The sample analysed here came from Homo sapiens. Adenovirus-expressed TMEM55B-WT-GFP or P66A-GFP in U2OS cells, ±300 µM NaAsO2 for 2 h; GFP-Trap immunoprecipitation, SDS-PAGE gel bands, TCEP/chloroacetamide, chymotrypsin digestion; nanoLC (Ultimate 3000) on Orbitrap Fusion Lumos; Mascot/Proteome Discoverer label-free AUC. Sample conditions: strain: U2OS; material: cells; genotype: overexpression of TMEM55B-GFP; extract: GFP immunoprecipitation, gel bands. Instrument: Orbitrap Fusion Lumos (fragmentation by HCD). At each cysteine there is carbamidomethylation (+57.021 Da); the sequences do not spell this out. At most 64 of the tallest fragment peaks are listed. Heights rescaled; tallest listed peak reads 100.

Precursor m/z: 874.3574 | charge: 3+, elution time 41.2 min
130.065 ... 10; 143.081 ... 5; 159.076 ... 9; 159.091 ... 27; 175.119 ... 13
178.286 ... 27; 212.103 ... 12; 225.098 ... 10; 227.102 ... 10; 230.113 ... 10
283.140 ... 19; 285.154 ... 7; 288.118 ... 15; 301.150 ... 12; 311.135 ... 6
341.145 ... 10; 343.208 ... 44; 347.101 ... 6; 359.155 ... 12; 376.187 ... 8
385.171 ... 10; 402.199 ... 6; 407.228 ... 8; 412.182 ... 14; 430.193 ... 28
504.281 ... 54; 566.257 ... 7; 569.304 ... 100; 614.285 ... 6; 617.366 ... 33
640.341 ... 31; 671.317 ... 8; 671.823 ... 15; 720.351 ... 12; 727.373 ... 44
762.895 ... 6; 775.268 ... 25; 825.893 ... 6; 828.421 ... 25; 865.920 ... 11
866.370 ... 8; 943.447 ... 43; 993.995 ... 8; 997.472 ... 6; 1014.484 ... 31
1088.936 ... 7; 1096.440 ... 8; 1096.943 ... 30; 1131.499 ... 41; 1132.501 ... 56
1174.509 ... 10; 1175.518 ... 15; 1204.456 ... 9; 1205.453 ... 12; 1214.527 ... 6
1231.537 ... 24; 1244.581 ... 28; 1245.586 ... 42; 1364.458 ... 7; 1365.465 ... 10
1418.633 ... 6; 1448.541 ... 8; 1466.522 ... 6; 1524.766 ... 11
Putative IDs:
1. AASAEPSGGGCGSDWGCADTSAPEPAR (very high, 99%)
Elemental formula: C104H157N33O43S2; Precursor mass error: -1.9 ppm; Share of listed intensity explained: 52%; Bonds covered: 15 of 26; Source protein: E3 ubiquitin-protein ligase RNF217 (RNF217, Q8TC41); Location: 45-71; Species: Homo sapiens; Order taken from the database: P6-D14, P23-E24, P25-A26
Peak annotations: 143.081 (b(2)); 159.076 (internal AS); 159.091 (imm(W)); 175.119 (y(1)); 212.103 (b(3)-H2O); 227.102 (internal EP); 230.113 (b(3)); 283.140 (b(4)-H2O); 285.154 (y(5)(2+)); 288.118 (internal SAE); 301.150 (b(4)); 343.208 (y(3)); 347.101 (internal CAD); 359.155 (internal ASAE); 385.171 (internal SAEP); 402.199 (a(5)); 412.182 (b(5)-H2O); 430.193 (b(5)); 569.304 (y(5)); 640.341 (y(6)); 727.373 (y(7)); 828.421 (y(8)); 943.447 (y(9)); 1014.484 (y(10)); 1096.440 (y(22)(2+)); 1174.509 (y(11)); 1204.456 (b(14)); 1205.453 (b(14) 13C); 1231.537 (y(12))